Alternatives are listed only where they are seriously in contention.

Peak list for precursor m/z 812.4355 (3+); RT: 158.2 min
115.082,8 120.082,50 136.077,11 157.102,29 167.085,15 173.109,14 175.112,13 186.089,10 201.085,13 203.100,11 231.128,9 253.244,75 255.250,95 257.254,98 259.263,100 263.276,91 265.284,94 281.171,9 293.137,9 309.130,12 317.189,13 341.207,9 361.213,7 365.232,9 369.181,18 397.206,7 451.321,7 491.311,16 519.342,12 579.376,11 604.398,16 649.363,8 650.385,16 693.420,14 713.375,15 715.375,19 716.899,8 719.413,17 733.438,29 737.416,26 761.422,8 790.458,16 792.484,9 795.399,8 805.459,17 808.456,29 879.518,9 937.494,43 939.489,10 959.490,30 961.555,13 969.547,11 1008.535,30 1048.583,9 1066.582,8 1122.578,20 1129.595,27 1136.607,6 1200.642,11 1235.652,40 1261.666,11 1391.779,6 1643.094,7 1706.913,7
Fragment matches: 715.38 -> y6, 959.49 -> y8, 1129.60 -> y10, 1200.64 -> y11, 519.34 -> b2, 650.39 -> b3, 737.42 -> b4, 808.46 -> b5, 937.49 -> b6, 1008.54 -> b7, 1122.58 -> b8, 1235.65 -> b9, 795.40 -> y7-NH3, 719.41 -> b4-H2O, 120.08 -> imm F
Possible peptides:
  [+304.2071]-TLMSAEANLAGLFPPSEVQR [0.99]
Elemental formula: C101[13C]7H176N26[15N]2O33S | Calculated mass: 2434.2851 Da | Explained intensity: 27% | Bonds covered: 11 of 19 | Source protein: Lysosomal acid phosphatase (Acp2, G3GYK2) | Position in protein: 110-129 | Organism: Cricetulus griseus | Precursor neutral mass: 2434.285 Da

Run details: The sample under study is from Cricetulus griseus. The sample: run type: fraction series; strain: CHO-K1 GS; material: cells; extract: tryptic peptides, high pH reversed-phase fraction; fraction: fraction 3. Enzymatic digestion was performed using trypsin. Measured on timsTOF Pro.